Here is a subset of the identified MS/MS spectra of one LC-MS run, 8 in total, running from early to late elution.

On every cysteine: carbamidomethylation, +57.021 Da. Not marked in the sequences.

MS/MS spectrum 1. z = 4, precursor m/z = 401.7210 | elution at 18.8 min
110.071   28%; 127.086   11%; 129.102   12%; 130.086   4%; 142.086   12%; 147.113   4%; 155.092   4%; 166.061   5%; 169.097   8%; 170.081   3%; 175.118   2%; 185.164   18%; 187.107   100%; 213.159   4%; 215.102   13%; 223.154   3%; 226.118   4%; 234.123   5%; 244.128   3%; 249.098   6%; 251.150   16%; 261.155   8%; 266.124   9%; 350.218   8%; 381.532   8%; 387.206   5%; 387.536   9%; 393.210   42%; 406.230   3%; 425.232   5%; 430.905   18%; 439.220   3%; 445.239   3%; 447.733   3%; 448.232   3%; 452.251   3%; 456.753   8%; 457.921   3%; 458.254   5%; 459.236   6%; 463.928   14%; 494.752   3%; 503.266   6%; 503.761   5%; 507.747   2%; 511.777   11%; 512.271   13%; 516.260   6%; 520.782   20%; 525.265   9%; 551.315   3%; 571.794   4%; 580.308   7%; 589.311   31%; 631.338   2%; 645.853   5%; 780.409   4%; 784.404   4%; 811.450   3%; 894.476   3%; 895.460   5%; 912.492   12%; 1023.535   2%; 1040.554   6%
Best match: DVVLHQTSGRIHNK, probability 0.99
Fragment assignments: a2+ (187.107); y10+++ (393.210); y10++ (589.311); H immonium (110.071); y9++ (520.782); int. VL-CO (185.164); y11+++ (430.905); int. LH (251.150); y12+++ (463.928); b2+ (215.102); y9-NH3++ (512.271); y1-H2O+ (129.102); y8+ (912.492); y9-H2O++ (511.777); int. HQ (266.124); y2+ (261.155); int. VLH (350.218); y8++ (456.753); y10-H2O++ (580.308); y9+ (1040.554); y11++ (645.853); y1-NH3+ (130.086); y1+ (147.113); int. VL (213.159); int. LH-CO (223.154); y7+ (811.450); y2-NH3+ (244.128); y7++ (406.230); y9-NH3+ (1023.535)

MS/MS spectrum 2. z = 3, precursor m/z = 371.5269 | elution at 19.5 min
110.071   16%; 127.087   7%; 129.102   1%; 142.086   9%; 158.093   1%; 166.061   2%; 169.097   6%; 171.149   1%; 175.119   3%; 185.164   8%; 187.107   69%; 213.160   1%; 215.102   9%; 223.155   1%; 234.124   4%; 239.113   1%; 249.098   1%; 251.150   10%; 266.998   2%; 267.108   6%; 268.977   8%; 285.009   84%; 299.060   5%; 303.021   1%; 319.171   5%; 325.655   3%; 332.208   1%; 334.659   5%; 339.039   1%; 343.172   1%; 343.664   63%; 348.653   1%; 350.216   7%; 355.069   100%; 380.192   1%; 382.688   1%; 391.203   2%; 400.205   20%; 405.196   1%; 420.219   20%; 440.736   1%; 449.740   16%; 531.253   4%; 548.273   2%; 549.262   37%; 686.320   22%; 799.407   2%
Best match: DVVLHQ[Deamidated]TSGR, probability 0.99
Fragment assignments: a2+ (187.107); y6++ (343.664); y5+ (549.262); y6+ (686.320); y4+ (420.219); y7++ (400.205); H immonium (110.071); y8++ (449.740); int. LH (251.150); b2+ (215.102); int. VL-CO (185.164); int. VLH (350.216); int. HQ[Deamidated] (267.108); y3+ (319.171); y6-H2O++ (334.659); y5-H2O+ (531.253); y1+ (175.119); y7+ (799.407); y7-H2O++ (391.203); int. VL (213.160); int. HQ[Deamidated]-CO (239.113); int. LH-CO (223.155); int. LHQ[Deamidated] (380.192); y1-NH3+ (158.093); y8-H2O++ (440.736)

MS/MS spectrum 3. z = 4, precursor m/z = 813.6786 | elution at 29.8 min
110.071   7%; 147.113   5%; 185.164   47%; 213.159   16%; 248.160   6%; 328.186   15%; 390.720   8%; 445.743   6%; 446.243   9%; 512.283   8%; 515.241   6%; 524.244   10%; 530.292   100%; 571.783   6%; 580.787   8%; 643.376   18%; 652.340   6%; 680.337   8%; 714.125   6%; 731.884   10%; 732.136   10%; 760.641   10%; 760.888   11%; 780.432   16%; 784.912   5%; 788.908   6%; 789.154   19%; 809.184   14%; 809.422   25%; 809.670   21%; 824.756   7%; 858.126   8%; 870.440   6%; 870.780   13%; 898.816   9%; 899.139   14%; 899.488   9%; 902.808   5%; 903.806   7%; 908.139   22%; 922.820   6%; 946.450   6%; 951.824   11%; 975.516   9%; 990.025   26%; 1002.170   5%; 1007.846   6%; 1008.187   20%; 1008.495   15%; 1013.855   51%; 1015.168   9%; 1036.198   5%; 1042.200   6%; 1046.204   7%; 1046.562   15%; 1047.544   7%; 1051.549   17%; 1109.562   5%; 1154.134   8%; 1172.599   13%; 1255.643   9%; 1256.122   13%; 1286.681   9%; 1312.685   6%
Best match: VLDASGHHETLIGEEQRPVFKQHIPANTK, probability 0.99
Fragment assignments: y5+ (530.292); y27+++ (1013.855); a2+ (185.164); y17++ (990.025); p-NH3++++ (809.422); b24+++ (908.139); p-NH3++++ isotope (809.670); y28++++ isotope (789.154); y6+ (643.376); y28+++ (1051.549); y7+ (780.432); b2+ (213.159); b3+ (328.186); y18++ (1046.562); p-H2O++++ (809.184); b23+++ isotope (870.780); b21++ (1172.599); y25+++ (951.824); y27++++ isotope (760.888); y26++++ (731.884); y26++++ isotope (732.136); y27++++ (760.641); b10++ (524.244); y8-NH3++ (446.243); y22++ (1286.681); b12-H2O+ (1255.643); y26+++ (975.516); y22+++ (858.126); y7++ (390.720); b7+ (680.337); y5-H2O+ (512.283); b11++ (580.787); y23+++ (903.806); b22+++ (824.756); H immonium (110.071); b10-H2O++ (515.241); a7+ (652.340); b11-H2O++ (571.783); b23+++ (870.440); y28++++ (788.908); y2+ (248.160); b9+ (946.450); y8-H2O++ (445.743); y24+++ (922.820); b27+++ (1002.170); y1+ (147.113)

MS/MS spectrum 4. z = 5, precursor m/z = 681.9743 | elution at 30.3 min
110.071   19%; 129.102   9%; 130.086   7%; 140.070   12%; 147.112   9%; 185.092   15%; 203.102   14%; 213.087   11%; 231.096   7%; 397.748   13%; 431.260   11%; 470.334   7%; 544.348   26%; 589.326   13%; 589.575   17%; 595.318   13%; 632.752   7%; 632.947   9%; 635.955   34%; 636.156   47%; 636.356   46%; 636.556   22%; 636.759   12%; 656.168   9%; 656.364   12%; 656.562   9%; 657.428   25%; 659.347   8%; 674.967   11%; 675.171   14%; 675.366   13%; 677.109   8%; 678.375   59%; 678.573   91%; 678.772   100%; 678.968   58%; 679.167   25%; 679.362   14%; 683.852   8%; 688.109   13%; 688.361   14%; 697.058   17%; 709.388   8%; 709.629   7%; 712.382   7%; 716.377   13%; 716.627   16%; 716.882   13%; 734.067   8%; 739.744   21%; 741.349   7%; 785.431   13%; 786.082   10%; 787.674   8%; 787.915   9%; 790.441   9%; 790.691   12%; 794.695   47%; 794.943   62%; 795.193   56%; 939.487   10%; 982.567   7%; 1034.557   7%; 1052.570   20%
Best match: ETPAARDVVLHQTSGRIHNKNVSTHLIGNIK, probability 0.90
Fragment assignments: p-NH3^5 isotope (678.772); p-NH3^5 (678.573); p-H2O^5 (678.375); p-NH3^5 2nd isotope (678.968); y29^5 isotope (636.156); y29^5 2nd isotope (636.356); y29^5 (635.955); y5+ (544.348); p-NH3^5 3rd isotope (679.167); y6+ (657.428); y29^5 3rd isotope (636.556); y20+++ (739.744); b10+ (1052.570); H immonium (110.071); y19+++ (697.058); a2+ (203.102); y21+++ (785.431); y7++ (397.748); b11++ (595.318); y30^5 isotope (656.364); b2-H2O+ (213.087); y4+ (431.260); b9+ (939.487); y1-H2O+ (129.102); y30^5 2nd isotope (656.562); y1+ (147.112); y30^5 (656.168); b12++ (659.347); b2+ (231.096); b10-H2O+ (1034.557); b7+ (741.349); y1-NH3+ (130.086); y9+ (982.567)

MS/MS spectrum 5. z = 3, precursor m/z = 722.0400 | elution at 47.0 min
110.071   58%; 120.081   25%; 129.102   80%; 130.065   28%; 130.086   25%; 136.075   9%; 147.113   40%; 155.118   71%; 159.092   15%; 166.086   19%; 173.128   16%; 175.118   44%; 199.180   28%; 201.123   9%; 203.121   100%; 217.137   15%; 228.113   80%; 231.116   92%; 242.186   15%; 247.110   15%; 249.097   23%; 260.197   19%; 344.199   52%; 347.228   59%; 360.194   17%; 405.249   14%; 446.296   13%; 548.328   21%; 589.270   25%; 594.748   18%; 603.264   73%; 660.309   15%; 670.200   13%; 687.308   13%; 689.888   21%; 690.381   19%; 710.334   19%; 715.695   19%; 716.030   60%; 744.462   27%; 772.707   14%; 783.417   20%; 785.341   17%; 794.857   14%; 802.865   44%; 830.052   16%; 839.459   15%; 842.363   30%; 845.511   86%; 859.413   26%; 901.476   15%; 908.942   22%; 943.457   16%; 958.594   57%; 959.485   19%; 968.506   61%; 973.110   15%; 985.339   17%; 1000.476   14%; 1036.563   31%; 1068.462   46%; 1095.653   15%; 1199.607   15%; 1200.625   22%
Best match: [Acetyl]-WEELGEGPEHLTGQLVSLK, probability 0.90
Fragment assignments: y8+ (845.511); y1-H2O+ (129.102); y18++ (968.506); p-H2O+++ (716.030); y3+ (347.228); H immonium (110.071); y9+ (958.594); y1+ (147.113); y7+ (744.462); y1-NH3+ (130.086); y10++ (548.328); y13++ (689.888); y2+ (260.197); b10-H2O++ (594.748); y10+ (1095.653); y16++ (839.459); W immonium (159.092); y2-H2O+ (242.186); b14-NH3++ (794.857); y4+ (446.296)

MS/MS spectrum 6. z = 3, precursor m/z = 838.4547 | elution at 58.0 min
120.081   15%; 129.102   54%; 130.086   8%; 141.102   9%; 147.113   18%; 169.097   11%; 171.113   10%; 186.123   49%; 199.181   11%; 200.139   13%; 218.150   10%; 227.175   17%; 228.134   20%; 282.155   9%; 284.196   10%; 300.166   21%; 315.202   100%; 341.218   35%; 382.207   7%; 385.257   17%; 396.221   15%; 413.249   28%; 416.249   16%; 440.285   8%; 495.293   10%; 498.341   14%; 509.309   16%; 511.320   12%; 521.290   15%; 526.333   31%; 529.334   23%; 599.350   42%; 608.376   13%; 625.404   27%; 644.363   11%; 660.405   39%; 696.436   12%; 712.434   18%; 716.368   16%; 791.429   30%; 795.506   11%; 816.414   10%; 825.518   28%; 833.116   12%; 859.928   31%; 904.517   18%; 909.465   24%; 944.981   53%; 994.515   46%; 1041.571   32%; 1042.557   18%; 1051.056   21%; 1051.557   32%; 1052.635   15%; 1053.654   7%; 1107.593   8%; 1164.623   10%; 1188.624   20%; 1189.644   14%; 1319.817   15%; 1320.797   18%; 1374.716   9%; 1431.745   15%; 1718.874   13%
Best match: GKNLLVAVSAEGWFHLFDLTPAK, probability 0.99
Fragment assignments: y3+ (315.202); y1-H2O+ (129.102); y17++ (944.981); b2+ (186.123); y18++ (994.515); int. NLL (341.218); y19++ isotope (1051.557); y9+ (1041.571); y15++ (859.928); b5+ (526.333); y7+ (791.429); b4+ (413.249); b6+ (625.404); y16++ (909.465); y5+ (529.334); y19++ (1051.056); b3+ (300.166); int. NL (228.134); y8+ (904.517); y1+ (147.113); int. LL (227.175); a4+ (385.257); y4+ (416.249); b5-NH3+ (509.309); y12++ (716.368); y7++ (396.221); y9++ (521.290); y12+ (1431.745); F immonium (120.081); a5+ (498.341); b6-NH3+ (608.376); y2-H2O+ (200.139); y5-H2O+ (511.320); b7+ (696.436); b8+ (795.506); b2-NH3+ (169.097); y6+ (644.363); int. LL-CO (199.181); y21++ (1164.623); int. VA (171.113); y2+ (218.150); int. LVA (284.196); y14++ (816.414); y11+ (1374.716); b3-H2O+ (282.155); int. NLLV (440.285); y20++ (1107.593); y1-NH3+ (130.086)

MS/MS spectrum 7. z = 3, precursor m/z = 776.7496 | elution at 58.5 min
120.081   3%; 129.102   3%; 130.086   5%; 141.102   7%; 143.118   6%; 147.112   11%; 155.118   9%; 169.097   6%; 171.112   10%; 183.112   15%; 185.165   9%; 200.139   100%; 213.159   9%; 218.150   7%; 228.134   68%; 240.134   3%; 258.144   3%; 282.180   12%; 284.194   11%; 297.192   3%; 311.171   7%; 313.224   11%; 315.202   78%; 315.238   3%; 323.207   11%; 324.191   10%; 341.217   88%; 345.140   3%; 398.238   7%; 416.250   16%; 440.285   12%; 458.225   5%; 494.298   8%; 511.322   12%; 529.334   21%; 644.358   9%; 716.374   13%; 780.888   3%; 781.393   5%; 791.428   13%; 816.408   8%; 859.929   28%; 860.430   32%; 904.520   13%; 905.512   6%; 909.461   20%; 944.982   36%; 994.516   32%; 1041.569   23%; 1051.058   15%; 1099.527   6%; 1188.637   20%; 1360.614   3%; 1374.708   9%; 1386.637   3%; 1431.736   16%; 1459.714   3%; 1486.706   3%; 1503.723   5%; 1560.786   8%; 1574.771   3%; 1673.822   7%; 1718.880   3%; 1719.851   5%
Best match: NLLVAVSAEGWFHLFDLTPAK, probability 0.99
Fragment assignments: a2+ (200.139); b3+ (341.217); y3+ (315.202); b2+ (228.134); y17++ (944.982); y15++ isotope (860.430); y18++ (994.516); y15++ (859.929); y9+ (1041.569); y5+ (529.334); y10+ (1188.637); y16++ (909.461); y12+ (1431.736); y4+ (416.250); y19++ (1051.058); y12++ (716.374); y8+ (904.520); y7+ (791.428); b5+ (511.322); b4+ (440.285); y1+ (147.112); a3+ (313.224); b3-H2O+ (323.207); int. LVA (284.194); int. VA (171.112); b3-NH3+ (324.191); int. LV (213.159); int. LV-CO (185.165); y6+ (644.358); y11+ (1374.708); y14++ (816.408); b5-NH3+ (494.298); y13+ (1560.786); int. PA-CO (141.102); y4-H2O+ (398.238); y2+ (218.150); int. VA-CO (143.118); int. PA (169.097); y13++ isotope (781.393); y1-NH3+ (130.086); int. AVS-H2O (240.134); int. AVS (258.144); y3-H2O+ (297.192); y1-H2O+ (129.102); F immonium (120.081); int. SAEG (345.140); y13++ (780.888)

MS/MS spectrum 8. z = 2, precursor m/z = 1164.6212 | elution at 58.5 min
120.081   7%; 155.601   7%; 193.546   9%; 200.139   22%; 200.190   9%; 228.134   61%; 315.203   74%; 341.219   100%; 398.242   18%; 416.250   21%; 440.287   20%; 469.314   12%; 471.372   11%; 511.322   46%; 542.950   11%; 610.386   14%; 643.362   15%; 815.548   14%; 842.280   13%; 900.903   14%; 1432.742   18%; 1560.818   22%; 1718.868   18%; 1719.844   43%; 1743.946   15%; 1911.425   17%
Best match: NLLVAVSAEGWFHLFDLTPAK, probability 0.90
Fragment assignments: b3+ (341.219); y3+ (315.203); b2+ (228.134); b5+ (511.322); a2+ (200.139); y4+ (416.250); b4+ (440.287); y15+ (1718.868); y4-H2O+ (398.242); b6+ (610.386); F immonium (120.081)

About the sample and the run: The analysed material came from Homo sapiens. Cleavage enzyme: trypsin. Acquired with HCD fragmentation.